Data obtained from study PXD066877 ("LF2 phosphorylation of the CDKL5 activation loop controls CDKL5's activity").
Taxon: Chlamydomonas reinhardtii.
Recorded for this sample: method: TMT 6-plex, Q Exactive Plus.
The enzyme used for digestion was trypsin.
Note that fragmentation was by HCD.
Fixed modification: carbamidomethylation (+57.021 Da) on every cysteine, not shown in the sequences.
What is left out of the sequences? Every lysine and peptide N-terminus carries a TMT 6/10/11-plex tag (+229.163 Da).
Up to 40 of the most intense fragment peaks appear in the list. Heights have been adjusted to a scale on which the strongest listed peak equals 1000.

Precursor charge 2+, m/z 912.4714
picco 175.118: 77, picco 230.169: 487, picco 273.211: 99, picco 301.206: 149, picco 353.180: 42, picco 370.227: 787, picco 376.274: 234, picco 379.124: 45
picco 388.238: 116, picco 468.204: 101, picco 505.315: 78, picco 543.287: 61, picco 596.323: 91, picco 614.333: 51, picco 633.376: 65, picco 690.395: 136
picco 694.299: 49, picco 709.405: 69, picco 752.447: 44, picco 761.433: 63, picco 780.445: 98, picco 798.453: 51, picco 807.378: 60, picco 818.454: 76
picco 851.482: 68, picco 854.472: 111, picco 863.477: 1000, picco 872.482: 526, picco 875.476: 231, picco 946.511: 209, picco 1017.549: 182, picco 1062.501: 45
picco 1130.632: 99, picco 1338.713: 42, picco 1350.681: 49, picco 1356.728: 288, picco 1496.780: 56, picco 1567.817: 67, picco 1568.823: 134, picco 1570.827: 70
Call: AS(ph)PELAAGGAGGAEK
Estimated confidence: confident
PTMs: phosphorylation on S2
Elemental formula: C69[13C]8H129N18[15N]2O28P
Cleavages seen: 12 of 14
Order not fixed by the main ion series: P3-E4, G12-A13
Fragment annotation:
863.477  p-H3PO4++
370.227  b2-H3PO4
230.169  cleaved tag
1356.728  y13
376.274  y1
875.476  y8
946.511  y9
1017.549  y10
301.206  b1
690.395  y5
468.204  b2
273.211  a1
1130.632  y11
780.445  b6-H3PO4
596.323  b4-H3PO4
505.315  y2
818.454  y7
709.405  b5-H3PO4
851.482  b7-H3PO4
633.376  y4
761.433  y6
807.378  b5
1350.681  b14-H3PO4
694.299  b4
1338.713  y13-H2O